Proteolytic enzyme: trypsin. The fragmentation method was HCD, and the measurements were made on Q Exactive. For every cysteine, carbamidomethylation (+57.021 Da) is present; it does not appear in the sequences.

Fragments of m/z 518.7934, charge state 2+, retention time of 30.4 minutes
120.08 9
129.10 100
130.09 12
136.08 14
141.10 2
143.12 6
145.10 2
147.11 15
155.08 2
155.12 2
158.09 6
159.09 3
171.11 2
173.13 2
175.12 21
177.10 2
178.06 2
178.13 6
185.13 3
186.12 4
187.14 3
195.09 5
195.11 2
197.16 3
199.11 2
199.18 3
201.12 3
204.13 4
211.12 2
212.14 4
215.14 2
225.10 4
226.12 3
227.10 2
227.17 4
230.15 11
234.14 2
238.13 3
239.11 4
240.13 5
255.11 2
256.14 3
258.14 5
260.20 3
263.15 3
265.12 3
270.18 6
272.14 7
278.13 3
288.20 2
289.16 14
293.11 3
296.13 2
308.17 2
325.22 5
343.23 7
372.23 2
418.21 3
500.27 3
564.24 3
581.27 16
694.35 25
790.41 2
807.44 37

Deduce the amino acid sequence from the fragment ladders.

The precursor at m/z 518.7934, charge 2+, has a neutral mass of 1035.572 Da.

y ladder, starting at 19.018 for water plus a proton, read from the C-terminus:
y1 175.12: +156.10 = R
y2 289.16: +114.04 = N
y3 418.21: +129.05 = E
y4 581.27: +163.06 = Y
y5 694.35: +113.08 = L/I
y6 807.44: +113.09 = L/I
Beyond the last y ion, up to the whole peptide (MH+): 229.14 = a gap that may be K + T (this step gives no order)

b series, N-terminal residue first, counted from a proton (1.007):
b2 230.15: +229.14 = a gap that may be K + T (this step gives no order)
b3 343.23: +113.08 = L/I

So far the sequence reads [229.14 Da]LLYENR, with masses in place of the unread parts. L = Leu or Ile.

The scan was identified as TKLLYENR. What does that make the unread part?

- TK: calculated 229.143, observed 229.14
Its calculated mass is 1035.571 Da, and the precursor gives 1035.572.

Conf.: 0.99
Identified fragments:
- 136.08: imm Y
- 158.09: y1-17
- 175.12: y1
- 212.14: b2-18
- 230.15: b2
- 272.14: y2-17
- 289.16: y2
- 325.22: b3-18
- 343.23: b3
- 418.21: y3
- 564.24: y4-17
- 581.27: y4
- 694.35: y5
- 790.41: y6-17
- 807.44: y6